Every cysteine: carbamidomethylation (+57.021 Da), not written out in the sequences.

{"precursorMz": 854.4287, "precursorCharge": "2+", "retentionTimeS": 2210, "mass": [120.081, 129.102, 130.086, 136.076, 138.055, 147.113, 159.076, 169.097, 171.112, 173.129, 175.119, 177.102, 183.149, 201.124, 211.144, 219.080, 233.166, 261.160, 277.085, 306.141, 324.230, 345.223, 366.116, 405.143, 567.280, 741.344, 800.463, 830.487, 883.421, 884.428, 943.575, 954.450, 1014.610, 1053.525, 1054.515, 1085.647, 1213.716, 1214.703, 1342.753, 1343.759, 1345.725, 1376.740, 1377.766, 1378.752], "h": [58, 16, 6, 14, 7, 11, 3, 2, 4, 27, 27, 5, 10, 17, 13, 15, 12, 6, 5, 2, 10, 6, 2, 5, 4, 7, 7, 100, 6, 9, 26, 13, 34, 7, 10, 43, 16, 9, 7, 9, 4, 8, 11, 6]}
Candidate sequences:
1) AM(ox)M(ox)EQAALPFLQAVR (very high)
Modifications: oxidation on M2 and oxidation on M3 | Monoisotopic mass: 1706.8484 Da | Precursor error: -3.2 ppm | Backbone bonds with an ion: 9 of 14 | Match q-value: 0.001 | Protein match: Uncharacterized protein (LMXM_08_29_1240, E9ALU9) | Residues the ladder does not order: A1-M2, P9-Q12, A13-V14
Fragment ions:
| m/z | ion |
|---|---|
| 120.081 | imm F |
| 171.112 | int(AV) |
| 175.119 | y1 |
| 183.149 | int(LP-CO) |
| 211.144 | int(LP) |
| 219.080 | b2 |
| 233.166 | int(FL-CO) |
| 261.160 | int(FL) |
| 277.085 | int(M(ox)E) |
| 345.223 | y3 |
| 366.116 | b3 |
| 405.143 | int(M(ox)EQ) |
| 830.487 | y7 |
| 943.575 | y8 |
| 1014.610 | y9 |
| 1085.647 | y10 |
| 1213.716 | y11 |
| 1342.753 | y12 |
| 1343.759 | y12 iso1 |

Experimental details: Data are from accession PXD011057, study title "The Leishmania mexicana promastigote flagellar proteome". Species: Leishmania mexicana MHOM/GT/2001/U1103. Experimental condition: run type: fraction series; time: promastigote stage; material: deflagellated cell bodies; extract: detergent-soluble (1% octylglucoside supernatant); fraction: gel slice 3. Peptides were generated by digestion with trypsin. Analysis was carried out on Q Exactive.